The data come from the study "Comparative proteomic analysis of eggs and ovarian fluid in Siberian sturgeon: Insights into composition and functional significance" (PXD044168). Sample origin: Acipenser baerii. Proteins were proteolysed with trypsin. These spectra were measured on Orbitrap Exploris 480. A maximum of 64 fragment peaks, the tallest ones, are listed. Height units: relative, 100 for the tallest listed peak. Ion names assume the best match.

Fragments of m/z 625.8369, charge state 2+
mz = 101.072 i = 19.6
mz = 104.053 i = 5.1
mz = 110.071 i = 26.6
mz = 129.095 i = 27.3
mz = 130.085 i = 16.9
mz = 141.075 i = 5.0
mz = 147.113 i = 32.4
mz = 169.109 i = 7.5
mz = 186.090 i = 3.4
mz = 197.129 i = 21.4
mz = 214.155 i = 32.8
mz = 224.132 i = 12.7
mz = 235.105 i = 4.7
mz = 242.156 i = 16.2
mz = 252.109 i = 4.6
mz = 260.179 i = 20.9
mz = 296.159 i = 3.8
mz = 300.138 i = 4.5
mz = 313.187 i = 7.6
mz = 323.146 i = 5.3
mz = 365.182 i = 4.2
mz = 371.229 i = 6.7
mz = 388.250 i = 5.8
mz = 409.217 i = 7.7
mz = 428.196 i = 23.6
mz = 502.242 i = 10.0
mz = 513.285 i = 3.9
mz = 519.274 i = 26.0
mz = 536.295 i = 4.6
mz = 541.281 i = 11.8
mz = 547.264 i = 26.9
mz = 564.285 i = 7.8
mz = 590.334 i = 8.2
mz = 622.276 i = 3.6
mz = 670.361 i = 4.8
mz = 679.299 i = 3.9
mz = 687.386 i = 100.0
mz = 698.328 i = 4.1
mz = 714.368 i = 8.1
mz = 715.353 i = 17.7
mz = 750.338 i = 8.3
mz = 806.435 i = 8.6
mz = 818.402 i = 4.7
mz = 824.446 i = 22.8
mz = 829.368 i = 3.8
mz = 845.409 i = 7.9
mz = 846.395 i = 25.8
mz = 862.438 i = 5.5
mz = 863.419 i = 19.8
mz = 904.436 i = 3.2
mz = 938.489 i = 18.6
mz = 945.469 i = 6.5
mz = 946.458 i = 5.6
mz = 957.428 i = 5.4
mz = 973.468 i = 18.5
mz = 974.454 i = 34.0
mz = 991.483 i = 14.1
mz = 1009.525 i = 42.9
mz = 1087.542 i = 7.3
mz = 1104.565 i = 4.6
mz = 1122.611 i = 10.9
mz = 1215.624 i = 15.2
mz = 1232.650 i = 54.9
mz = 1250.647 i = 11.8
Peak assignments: 101.072 -> a1; 104.053 -> immonium M; 110.071 -> immonium H; 130.085 -> y1-NH3; 147.113 -> y1; 214.155 -> a2; 252.109 -> int NH; 296.159 -> b3-NH3; 300.138 -> int PAM; 313.187 -> b3; 323.146 -> int ANH; 371.229 -> y3-NH3; 409.217 -> b4-H2O; 428.196 -> int PAMQ; 536.295 -> a5; 541.281 -> int PAMQI; 547.264 -> b5-NH3; 564.285 -> b5; 590.334 -> y5; 670.361 -> y6-NH3; 687.386 -> y6; 714.368 -> b7-H2O; 715.353 -> b7-NH3; 824.446 -> y7; 845.409 -> b8-H2O; 846.395 -> b8-NH3; 863.419 -> b8; 938.489 -> y8; 973.468 -> b9-H2O; 974.454 -> b9-NH3; 991.483 -> b9; 1009.525 -> y9; 1087.542 -> b10-NH3; 1104.565 -> b10; 1122.611 -> y10
Peptide candidates:
#1 QLANHPAMQIK - 99%
Modifications: none | Precursor mass error: -0.7 ppm | Intensity explained: 66% | Bond coverage: 9 of 10 | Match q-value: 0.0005 | Precursor neutral mass: 1249.659 Da | Peptide ends: one end was not made by the enzyme | Order not shown by the fragments: A7-M8